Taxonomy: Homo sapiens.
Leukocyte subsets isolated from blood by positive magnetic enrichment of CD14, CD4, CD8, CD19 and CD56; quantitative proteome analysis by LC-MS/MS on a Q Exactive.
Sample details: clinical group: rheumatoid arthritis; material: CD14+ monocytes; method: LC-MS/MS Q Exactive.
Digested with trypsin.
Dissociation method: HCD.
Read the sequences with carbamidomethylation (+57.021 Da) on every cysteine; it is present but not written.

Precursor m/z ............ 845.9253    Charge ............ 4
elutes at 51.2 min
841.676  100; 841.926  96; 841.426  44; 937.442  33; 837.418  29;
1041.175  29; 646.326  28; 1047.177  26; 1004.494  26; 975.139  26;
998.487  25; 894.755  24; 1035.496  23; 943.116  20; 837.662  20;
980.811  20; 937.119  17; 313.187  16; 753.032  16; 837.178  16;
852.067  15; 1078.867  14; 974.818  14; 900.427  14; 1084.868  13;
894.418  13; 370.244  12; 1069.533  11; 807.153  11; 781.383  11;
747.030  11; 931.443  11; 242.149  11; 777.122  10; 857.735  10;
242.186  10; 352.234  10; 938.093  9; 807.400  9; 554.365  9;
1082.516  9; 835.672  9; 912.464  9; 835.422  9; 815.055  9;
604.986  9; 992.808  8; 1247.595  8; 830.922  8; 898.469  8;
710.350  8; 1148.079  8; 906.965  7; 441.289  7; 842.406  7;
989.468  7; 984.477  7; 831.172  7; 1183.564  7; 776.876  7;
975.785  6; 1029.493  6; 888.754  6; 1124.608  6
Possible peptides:
#1 KIQALQQQADEAEDRAQGLQRELDGERER | 90%
Theoretical neutral mass: 3379.6829 Da
Precursor mass error: -3.2 ppm
Explained intensity: 52%
Backbone bonds with an ion: 12 of 28
Protein's organism: Homo sapiens
Measured neutral mass: 3379.672 Da
Stretches of unproven order: A9-D10, E11-D14, R15-D24, G25-E28
Assigned peaks: parent-NH3++++ = 841.68; parent-NH3++++ 13C = 841.93; parent-H2O++++ = 841.43; y(5) = 646.33; y(27)+++ = 1047.18; y(26)+++ = 1004.49; y(24)+++ = 943.12; y(25)+++ = 980.81; int(IQA) = 313.19; y(19)+++ = 753.03; y(23)+++ = 900.43; y(28)+++ = 1084.87; b(3) = 370.24; b(28)+++ = 1069.53; int(IQ) = 242.15; y(22)+++ = 857.74; b(2) = 242.19; b(3)-H2O = 352.23; b(5) = 554.37; b(24)+++ = 912.46; y(21)+++ = 815.06; y(15)+++ = 604.99; y(15)-NH3++ = 898.47; y(15)++ = 906.97; b(4) = 441.29; b(10) = 1124.61